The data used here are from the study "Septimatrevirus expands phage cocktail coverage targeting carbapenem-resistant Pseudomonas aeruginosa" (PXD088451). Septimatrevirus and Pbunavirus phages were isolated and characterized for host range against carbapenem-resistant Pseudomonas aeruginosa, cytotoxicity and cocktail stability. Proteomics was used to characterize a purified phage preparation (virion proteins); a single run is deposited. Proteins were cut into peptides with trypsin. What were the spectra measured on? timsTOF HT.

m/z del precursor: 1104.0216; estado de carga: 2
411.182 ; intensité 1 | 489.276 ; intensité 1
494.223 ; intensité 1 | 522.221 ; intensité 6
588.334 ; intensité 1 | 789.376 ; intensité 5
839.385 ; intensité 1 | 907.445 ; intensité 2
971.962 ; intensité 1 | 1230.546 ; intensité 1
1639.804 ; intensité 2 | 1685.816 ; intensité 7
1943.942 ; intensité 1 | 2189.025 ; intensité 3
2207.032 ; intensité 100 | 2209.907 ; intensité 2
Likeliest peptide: YTEQPGIWN[Ammonia-loss]GTPYEVVQDK
Estimated probability: 35%
Alternatives: something else 65%
Peak labels: {"a4": 494.22, "b4": 522.22, "y5": 588.33, "b7": 789.38, "y16^2+": 907.45, "y17^2+": 971.96, "b11": 1230.55, "y15": 1685.82, "parent": 2207.03}